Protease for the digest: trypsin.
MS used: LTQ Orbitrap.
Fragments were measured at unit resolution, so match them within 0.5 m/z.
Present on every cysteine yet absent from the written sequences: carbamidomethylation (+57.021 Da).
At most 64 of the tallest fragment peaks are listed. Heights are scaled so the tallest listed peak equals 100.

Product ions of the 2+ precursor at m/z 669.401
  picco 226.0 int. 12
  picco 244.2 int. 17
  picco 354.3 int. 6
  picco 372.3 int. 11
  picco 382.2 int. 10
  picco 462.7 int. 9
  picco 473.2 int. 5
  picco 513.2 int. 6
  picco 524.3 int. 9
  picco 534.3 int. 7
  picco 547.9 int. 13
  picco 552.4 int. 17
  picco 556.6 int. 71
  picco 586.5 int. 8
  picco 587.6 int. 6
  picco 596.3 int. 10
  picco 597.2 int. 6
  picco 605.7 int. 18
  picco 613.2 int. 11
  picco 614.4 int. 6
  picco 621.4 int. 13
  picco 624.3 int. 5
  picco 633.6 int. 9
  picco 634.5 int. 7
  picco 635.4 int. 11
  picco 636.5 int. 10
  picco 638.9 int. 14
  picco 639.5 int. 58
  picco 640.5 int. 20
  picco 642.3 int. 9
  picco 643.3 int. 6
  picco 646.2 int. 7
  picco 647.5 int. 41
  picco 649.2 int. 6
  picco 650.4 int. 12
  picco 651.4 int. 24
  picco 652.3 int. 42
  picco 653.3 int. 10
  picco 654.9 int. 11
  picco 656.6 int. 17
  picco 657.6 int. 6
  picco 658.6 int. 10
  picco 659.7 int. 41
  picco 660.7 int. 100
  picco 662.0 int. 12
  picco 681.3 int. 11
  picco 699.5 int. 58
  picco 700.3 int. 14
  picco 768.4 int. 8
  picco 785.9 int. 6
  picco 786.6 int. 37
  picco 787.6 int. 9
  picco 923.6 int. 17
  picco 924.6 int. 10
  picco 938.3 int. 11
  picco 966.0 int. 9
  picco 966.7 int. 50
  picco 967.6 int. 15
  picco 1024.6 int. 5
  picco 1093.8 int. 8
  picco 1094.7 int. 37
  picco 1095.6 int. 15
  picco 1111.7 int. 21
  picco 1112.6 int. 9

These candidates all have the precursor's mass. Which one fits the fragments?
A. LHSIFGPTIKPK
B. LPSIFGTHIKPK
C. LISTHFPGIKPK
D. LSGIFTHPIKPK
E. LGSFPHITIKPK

Candidate C.

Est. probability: 0.99
Assignments:
prec-H2O 2+: 660.7
y10 2+: 556.6
b6: 699.5
y6: 639.5
b9: 966.7
b10: 1094.7
y7: 786.6
y10: 1111.7
y6 M+1: 640.5
y8: 923.6
y2: 244.2
b5: 552.4
b10 M+1: 1095.6
b9 M+1: 967.6
b6 M+1: 700.3
y3: 372.3
y11 2+: 613.2
y8 M+1: 924.6
y7 M+1: 787.6
y8 2+: 462.7
y10 M+1: 1112.6
y10-H2O: 1093.8
b5-H2O: 534.3
y9 2+: 513.2
y3-H2O: 354.3
y9: 1024.6